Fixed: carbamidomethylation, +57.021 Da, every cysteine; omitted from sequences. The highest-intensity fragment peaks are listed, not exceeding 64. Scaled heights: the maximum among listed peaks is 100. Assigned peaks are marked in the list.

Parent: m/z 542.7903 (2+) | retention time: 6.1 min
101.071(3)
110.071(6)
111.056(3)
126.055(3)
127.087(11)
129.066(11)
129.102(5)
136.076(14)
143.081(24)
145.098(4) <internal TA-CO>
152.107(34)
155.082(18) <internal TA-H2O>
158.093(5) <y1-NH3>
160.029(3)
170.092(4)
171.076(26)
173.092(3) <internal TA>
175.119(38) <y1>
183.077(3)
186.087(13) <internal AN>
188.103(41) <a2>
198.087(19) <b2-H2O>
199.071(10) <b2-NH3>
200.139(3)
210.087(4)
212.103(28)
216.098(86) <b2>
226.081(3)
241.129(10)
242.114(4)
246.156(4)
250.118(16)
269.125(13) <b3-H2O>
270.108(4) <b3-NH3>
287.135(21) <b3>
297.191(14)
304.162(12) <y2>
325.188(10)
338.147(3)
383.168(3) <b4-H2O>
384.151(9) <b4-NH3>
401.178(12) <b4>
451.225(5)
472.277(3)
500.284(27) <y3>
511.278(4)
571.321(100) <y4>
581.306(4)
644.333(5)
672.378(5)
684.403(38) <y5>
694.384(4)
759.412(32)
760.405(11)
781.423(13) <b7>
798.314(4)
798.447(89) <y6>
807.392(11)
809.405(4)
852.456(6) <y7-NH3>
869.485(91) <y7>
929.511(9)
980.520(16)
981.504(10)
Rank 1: NTANIAK[Crotonyl]ER - 99%
Mods: crotonylation on K7; Chemical formula: C45H77N15O16; Theoretical neutral mass: 1083.5673 Da; Precursor mass error: -1.1 ppm; Bonds covered: 7 of 8; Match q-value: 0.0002; Measured neutral mass: 1083.566 Da; Order not shown by the fragments: N1-T2

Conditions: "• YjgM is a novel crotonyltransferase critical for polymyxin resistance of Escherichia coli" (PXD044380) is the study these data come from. The sample was sourced from Escherichia coli. Conditions of this sample: material: whole-cell protein; genotype: wild type; extract: crotonyl-lysine peptide enrichment. The protein sample was treated with trypsin for digestion. Peptides were fragmented with HCD and the spectra were recorded on Q Exactive.